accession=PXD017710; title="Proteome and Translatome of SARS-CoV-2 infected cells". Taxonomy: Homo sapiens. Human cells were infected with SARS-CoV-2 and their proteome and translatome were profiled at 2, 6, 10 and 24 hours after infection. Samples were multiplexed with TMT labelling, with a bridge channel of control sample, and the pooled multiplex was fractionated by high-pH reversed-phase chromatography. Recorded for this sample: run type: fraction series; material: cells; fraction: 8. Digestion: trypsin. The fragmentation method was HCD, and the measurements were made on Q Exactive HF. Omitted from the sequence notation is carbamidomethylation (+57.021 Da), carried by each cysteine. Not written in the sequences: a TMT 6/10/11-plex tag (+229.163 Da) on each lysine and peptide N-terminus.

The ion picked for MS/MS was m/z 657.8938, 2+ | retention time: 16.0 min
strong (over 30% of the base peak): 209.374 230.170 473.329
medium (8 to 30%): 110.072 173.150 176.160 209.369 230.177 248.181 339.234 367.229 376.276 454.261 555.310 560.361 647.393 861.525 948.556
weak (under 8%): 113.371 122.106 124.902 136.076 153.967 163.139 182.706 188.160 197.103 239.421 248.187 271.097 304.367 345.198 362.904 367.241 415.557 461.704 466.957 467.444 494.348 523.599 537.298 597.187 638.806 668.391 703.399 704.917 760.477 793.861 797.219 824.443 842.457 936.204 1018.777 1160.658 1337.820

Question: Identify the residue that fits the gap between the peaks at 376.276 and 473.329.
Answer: The observed gap, 97.053, agrees with the residue mass of proline (P), 97.053.

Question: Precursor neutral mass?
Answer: Subtract 1.00728 from the m/z and multiply the result by 2: 1313.773 Da.

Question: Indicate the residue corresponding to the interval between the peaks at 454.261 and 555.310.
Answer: Delta = 101.049; match: threonine (T) (residue mass 101.048).

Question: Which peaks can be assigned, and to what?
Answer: 376.276 = y1 +K | 473.329 = y2 +P | 560.361 = y3 +S | 647.393 = y4 +S | 760.477 = y5 +L | 861.525 = y6 +T | 948.556 = y7 +S | 367.229 = b1 +H | 454.261 = b2 +S | 555.310 = b3 +T | 668.391 = b4 +L | 842.457 = b6 +SS | 537.298 = b3-H2O | 824.443 = b6-H2O | 339.234 = a1 | 110.072 = H immonium | 230.170 = tag ion

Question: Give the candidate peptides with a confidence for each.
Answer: HSTLSSPK, probability 99%